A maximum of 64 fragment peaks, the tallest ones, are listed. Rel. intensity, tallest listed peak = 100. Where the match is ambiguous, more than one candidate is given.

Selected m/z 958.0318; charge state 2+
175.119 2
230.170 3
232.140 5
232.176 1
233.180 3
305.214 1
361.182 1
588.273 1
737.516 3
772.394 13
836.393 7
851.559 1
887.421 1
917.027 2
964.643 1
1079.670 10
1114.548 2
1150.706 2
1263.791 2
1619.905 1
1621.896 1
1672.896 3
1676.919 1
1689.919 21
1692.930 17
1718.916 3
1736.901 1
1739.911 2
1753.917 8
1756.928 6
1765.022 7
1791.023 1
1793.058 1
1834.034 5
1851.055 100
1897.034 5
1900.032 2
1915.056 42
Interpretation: [TMTpro]-K[TMTpro]NIDALSGM[Oxidation]EGR 0.90
Theoretical neutral mass: 1914.0490 Da; Share of listed intensity explained: 33%; Bond coverage: 9 of 11; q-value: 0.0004; Organism: Python bivittatus; Neutral mass: 1914.049 Da; Residues the ladder does not order: S7-M9
Fragment annotation: y1 = 175.119 | y2 = 232.140 | tag ion = 305.214 | y3 = 361.182 | y6-CH4SO = 588.273 | b1 = 737.516 | y8-CH4SO = 772.394 | y8 = 836.393 | b2 = 851.559 | y9-CH4SO = 887.421 | b3 = 964.643 | b4 = 1079.670 | y11-CH4SO = 1114.548 | b5 = 1150.706 | b6 = 1263.791 | parent = 1915.056

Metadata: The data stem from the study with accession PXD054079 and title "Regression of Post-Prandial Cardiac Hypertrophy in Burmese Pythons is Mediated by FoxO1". The sample was taken from Python bivittatus. Sample conditions: material: heart ventricle tissue; mixed: pooled feeding timepoints (TMT multiplex). Cleavage enzyme: trypsin. The mass spectrometer used for acquisition was Q Exactive HF-X. Note that fragments of known charge are reported as if singly charged.